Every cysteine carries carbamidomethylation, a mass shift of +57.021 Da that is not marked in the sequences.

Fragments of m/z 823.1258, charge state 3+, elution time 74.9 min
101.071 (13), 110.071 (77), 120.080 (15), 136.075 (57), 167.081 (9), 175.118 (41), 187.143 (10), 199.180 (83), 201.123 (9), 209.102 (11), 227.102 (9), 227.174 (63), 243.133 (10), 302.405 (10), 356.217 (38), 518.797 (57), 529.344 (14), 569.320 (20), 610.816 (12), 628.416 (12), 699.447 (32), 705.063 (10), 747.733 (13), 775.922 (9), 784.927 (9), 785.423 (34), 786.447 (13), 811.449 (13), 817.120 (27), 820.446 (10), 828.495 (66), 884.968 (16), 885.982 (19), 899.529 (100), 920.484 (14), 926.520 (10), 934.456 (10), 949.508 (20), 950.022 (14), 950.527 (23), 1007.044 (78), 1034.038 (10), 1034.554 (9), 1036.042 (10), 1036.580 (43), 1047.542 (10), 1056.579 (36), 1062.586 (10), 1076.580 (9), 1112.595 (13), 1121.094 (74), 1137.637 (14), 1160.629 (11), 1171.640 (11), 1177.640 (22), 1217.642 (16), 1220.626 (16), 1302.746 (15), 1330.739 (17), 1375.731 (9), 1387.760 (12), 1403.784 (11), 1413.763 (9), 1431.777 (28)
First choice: none found

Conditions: The study covers Mus musculus and Rattus norvegicus. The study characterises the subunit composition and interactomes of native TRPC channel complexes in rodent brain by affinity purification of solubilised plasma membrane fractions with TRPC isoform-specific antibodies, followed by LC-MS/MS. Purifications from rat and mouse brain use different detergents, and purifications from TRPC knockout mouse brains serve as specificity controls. The sample: material: brain plasma membrane-enriched fraction; genotype: TRPC1 knockout; treatment: affinity purification with anti-TRPC1 antibodies (1A+1B); extract: solubilised in ComplexioLyte CL-91. Protease for the digest: trypsin.